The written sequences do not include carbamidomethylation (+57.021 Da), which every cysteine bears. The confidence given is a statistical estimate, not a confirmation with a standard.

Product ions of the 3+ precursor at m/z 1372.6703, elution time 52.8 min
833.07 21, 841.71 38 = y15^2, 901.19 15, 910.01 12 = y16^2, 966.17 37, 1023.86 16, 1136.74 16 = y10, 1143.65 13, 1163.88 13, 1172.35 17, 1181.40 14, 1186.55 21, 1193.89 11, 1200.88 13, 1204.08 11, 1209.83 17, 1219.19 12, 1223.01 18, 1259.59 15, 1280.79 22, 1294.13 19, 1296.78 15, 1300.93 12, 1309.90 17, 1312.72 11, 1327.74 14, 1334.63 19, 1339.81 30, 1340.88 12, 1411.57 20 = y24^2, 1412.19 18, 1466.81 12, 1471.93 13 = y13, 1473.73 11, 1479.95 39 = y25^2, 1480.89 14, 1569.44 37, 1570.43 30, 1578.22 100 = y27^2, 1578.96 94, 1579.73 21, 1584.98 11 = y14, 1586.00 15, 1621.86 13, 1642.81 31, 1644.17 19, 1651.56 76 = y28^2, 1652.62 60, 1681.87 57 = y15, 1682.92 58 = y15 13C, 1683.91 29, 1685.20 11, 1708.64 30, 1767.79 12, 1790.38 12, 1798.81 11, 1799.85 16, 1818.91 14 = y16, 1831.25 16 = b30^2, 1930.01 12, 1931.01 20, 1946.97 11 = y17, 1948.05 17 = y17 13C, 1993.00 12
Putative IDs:
* NYNM[Oxidation]YIFPVHWQFGQLDQHPIDGYLSHTELAPLR, high, 90%
PTMs: oxidation on M4 | Elemental formula: C191H271N49O52S | Backbone bonds with an ion: 11 of 33 | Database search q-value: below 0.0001 | Species: Homo sapiens

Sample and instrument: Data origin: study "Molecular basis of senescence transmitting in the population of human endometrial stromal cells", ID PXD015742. This sample is of Homo sapiens origin. Sample details: strain: endometrial stromal cells from menstrual blood; material: conditioned medium (secretome); treatment: sublethal H2O2 oxidative stress (senescent); time: 7 days after oxidative stress; medium: serum-free DMEM/F12, 16 h conditioning. Digestion protease: trypsin. The instrument used was LTQ Orbitrap Velos. Fragment tolerance: 0.5 m/z.